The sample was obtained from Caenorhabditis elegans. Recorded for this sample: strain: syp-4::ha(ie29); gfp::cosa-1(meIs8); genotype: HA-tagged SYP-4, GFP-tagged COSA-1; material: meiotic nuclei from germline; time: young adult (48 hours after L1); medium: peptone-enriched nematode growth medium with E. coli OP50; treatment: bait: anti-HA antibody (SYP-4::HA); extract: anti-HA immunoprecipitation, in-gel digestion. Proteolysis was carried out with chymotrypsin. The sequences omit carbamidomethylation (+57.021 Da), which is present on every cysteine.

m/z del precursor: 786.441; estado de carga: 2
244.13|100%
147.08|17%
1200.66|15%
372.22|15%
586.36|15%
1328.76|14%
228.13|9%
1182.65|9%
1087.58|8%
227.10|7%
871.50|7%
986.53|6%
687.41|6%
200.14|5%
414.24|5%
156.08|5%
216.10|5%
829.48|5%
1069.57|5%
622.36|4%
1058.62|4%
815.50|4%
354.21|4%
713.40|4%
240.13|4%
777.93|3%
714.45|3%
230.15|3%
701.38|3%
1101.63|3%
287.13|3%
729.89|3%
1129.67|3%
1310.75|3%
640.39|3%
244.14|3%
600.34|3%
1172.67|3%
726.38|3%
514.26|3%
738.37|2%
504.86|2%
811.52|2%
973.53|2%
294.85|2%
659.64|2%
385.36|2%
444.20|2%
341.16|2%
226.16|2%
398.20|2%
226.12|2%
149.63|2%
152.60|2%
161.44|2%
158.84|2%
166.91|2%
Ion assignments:
147.08 → y1
200.14 → a2
216.10 → internal NT
226.12 → y2-H2O
226.16 → internal KP
227.10 → y2-NH3
228.13 → b2
230.15 → internal TK
244.13 → y2
287.13 → internal TNA
354.21 → y3-H2O
372.22 → y3
514.26 → b5
586.36 → y5
622.36 → y11²⁺
701.38 → y6
713.40 → b13²⁺
726.38 → b7-NH3
729.89 → y13²⁺
777.93 → prec-NH3²⁺
829.48 → y7
871.50 → b8
986.53 → b9
1058.62 → y9
1069.57 → b10-H2O
1087.58 → b10
1129.67 → y10
1172.67 → a11
1182.65 → b11-H2O
1200.66 → b11
1310.75 → b12-H2O
1328.76 → b12
Match: LNTNATKKDTIKPQ
P(correct): 99%
Also possible: n/a
Theoretical neutral mass: 1570.8679 Da
Explained intensity: 81%
Backbone bonds with an ion: 12 of 13
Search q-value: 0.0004
Measured neutral mass: 1570.867 Da
Termini: one end was not made by the enzyme
Stretches of unproven order: T6-K7